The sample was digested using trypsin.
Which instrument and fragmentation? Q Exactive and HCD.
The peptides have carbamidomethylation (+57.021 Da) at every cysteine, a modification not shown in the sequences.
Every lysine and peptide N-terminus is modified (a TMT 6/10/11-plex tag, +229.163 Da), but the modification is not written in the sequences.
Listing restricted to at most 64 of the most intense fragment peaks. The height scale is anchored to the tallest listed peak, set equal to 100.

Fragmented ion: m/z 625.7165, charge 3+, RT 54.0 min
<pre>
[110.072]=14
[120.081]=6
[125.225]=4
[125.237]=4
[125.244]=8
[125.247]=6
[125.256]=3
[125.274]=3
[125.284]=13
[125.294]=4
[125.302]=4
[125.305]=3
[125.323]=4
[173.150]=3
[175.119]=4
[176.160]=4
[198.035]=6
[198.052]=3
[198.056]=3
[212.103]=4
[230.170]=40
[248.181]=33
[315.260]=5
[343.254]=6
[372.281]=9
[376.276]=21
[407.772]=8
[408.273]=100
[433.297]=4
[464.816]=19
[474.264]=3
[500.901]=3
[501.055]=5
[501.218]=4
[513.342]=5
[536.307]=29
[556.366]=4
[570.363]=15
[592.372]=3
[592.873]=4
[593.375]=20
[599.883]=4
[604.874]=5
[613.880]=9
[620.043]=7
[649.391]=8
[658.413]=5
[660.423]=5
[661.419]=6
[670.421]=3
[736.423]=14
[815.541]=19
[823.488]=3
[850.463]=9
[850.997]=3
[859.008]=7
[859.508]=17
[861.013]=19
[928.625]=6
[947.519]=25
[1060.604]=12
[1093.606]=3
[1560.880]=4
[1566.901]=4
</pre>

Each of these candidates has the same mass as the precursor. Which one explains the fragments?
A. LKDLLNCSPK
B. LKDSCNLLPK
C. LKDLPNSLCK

Answer: C
Matched b and y ions stand at 9 for A, 5 for B and 17 for C.

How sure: 99%
Fragment ions: int PN at 212.103, intact tag at 230.170, a1 at 315.260, b1 at 343.254, y1 at 376.276, b3 2+ at 408.273, b4 2+ at 464.816, y6 2+ at 474.264, b5 2+ at 513.342, y2 at 536.307, b6 2+ at 570.363, b7-H2O 2+ at 604.874, b7 2+ at 613.880, precursor-NH3 3+ at 620.043, y3 at 649.391, b8-H2O 2+ at 661.419, b8 2+ at 670.421, y4 at 736.423, b3 at 815.541, y5 at 850.463, b4 at 928.625, y6 at 947.519, y7 at 1060.604